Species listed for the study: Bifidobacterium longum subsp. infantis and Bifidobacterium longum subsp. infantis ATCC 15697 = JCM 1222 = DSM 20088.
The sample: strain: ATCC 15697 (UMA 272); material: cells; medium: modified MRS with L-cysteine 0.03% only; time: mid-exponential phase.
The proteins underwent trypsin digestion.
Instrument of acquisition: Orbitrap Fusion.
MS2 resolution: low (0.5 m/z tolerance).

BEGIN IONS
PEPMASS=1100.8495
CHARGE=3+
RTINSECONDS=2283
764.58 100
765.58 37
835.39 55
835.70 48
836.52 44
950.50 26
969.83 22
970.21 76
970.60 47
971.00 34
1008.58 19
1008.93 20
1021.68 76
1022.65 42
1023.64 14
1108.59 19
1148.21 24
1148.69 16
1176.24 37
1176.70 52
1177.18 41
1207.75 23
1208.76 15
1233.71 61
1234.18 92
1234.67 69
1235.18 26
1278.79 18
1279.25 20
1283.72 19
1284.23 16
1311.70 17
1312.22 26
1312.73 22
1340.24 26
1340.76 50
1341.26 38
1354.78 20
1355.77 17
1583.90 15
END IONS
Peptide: YDDPMGGVDGTPGEQVVGTAFSVWAPNAHAVR, probability 0.90
Mods: none
Molecular formula: C145H214N40O47S
Monoisotopic mass: 3299.5306 Da
Mass error: -1.2 ppm
Matched intensity: 51%
Backbone bonds with an ion: 13 of 31
Taxon: Bifidobacterium longum
Precursor neutral mass: 3299.527 Da
Stretches of unproven order: Y1-D2, P4-M5, G7-V8, G10-T11, P12-V17, G18-A20, S22-V23, P26-R32
Fragment annotation: y7 at 764.58, y7 13C at 765.58, b8 at 835.39, y8 at 835.70, b9 at 950.50, y29(3+) at 970.21, y30(3+) at 1008.58, y9 at 1021.68, y9 13C at 1022.65, b11 at 1108.59, y23(2+) at 1176.24, y11 at 1207.75, y11 13C at 1208.76, y24(2+) or b24(2+) at 1233.71, y26(2+) at 1311.70, y27(2+) at 1340.24, y12 at 1354.78, y12 13C at 1355.77, y15 at 1583.90